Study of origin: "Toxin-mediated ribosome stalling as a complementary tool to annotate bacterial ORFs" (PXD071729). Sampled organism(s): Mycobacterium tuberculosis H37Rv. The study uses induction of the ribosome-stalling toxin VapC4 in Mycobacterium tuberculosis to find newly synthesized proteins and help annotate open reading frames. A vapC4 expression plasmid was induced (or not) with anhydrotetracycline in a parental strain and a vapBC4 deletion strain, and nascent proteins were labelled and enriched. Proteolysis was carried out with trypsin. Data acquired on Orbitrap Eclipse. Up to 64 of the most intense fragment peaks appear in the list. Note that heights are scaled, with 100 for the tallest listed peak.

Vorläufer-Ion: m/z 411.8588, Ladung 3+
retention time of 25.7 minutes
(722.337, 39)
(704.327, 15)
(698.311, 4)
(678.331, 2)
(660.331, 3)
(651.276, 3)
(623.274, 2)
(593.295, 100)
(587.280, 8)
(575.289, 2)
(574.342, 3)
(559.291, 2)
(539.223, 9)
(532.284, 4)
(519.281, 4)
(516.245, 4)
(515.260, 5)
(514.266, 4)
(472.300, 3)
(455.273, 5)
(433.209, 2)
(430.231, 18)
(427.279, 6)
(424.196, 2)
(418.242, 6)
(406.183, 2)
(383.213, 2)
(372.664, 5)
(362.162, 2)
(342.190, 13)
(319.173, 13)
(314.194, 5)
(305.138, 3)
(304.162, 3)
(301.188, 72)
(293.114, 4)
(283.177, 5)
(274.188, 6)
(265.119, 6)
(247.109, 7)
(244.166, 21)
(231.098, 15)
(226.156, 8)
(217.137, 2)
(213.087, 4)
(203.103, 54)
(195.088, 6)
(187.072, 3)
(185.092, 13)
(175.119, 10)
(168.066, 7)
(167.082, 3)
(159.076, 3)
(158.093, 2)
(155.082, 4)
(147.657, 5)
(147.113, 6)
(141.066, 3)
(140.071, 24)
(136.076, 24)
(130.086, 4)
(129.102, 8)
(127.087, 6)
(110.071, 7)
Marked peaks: 175.119 = y1; 319.173 = y3; 418.242 = y4; 532.284 = y5; 195.088 = b2; 424.196 = b4; 539.223 = b5; 158.093 = y1-NH3; 515.260 = y5-NH3; 305.138 = b3-H2O; 406.183 = prec-NH3 3+; 110.071 = immonium H; 136.076 = immonium Y
Candidates:
#1 HGQTDYNVGSR (high, 99%)
PTMs: none | Elemental formula: C50H76N18O19 | Explained intensity: 14% | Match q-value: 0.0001 | Protein: Glucosyl-3-phosphoglycerate phosphatase (gpgP, P9WIC7) | Protein's organism: Mycobacterium tuberculosis | Observed mass: 1232.555 Da | Residues whose order the peaks leave open: H1-G2, Q3-T4, G9-S10
Apparently also in the isolation window: TEYEGPK, charge 2, m/z 412.20; its peaks: 147.113 = y1; 231.098 = b2; 244.166 = y2; 301.188 = y3; 430.231 = y4; 593.295 = y5; 722.337 = y6